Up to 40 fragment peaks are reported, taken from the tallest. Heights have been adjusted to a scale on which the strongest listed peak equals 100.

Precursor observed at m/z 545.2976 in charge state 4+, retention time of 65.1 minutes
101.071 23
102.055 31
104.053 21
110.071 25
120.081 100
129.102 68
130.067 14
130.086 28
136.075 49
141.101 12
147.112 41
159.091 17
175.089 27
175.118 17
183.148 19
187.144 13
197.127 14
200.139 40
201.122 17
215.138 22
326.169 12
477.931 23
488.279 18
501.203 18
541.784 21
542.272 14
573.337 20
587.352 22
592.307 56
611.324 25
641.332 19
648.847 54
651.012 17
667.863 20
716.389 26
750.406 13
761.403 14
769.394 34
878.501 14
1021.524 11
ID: NIREQQILTLFRENFEK (confidence 90%)
Mods: none; Chemical formula: C97H156N28O29; Precursor error: +0.9 ppm; Intensity explained: 57%; Backbone bonds with an ion: 7 of 16; Species: Homo sapiens; Measured neutral mass: 2177.161 Da
Peak identities: 101.071 [Imm-Q], 102.055 [Imm-E], 120.081 [Imm-F], 129.102 [y1-H2O], 130.067 [y2-NH3++], 130.086 [y1-NH3], 147.112 [y1], 187.144 [int(LT-CO)], 197.127 [int(LT-H2O)], 200.139 [a2], 215.138 [int(LT)], 541.784 [y8++], 592.307 [y9++], 641.332 [b5], 648.847 [y10++], 651.012 [y15+++], 769.394 [b6]

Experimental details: The sample derives from Homo sapiens. Sample conditions: material: ejaculated spermatozoa. Proteins were cut into peptides with trypsin. Note that fragmentation was by HCD.